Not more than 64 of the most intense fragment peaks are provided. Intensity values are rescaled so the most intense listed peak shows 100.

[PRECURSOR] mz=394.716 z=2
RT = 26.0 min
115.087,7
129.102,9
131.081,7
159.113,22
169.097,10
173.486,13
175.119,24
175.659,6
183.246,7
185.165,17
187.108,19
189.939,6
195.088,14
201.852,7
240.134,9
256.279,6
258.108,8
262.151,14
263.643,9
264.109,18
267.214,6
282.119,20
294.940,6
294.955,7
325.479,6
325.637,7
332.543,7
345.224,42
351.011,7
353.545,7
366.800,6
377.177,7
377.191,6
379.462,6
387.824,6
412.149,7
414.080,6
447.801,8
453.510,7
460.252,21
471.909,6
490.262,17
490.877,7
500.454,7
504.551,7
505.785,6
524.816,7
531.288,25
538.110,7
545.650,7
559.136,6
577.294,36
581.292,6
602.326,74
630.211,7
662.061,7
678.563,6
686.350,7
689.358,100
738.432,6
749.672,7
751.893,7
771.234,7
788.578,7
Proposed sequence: VSAADVAR (99%)
Formula: C32H57N11O12 | Matched intensity: 44% | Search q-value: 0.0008 | Source protein: fructose-bisphosphate aldolase (CHLRE_02g093450v5, A8I9H5) | Order not shown by the fragments: V6-A7
Explained peaks: 159.113 a2, 169.097 b2-H2O, 175.119 y1, 187.108 b2, 240.134 b3-H2O, 258.108 int(AAD), 345.224 y3, 460.252 y4, 531.288 y5, 602.326 y6, 689.358 y7

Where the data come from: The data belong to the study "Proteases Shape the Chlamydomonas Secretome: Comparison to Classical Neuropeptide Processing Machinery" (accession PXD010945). The sample was sourced from Chlamydomonas reinhardtii. Sample conditions: material: soluble secretome of mating gametes; extract: SDS-PAGE gel slice, tryptic digest. Protein digestion was performed with trypsin. Data were collected on Orbitrap Fusion.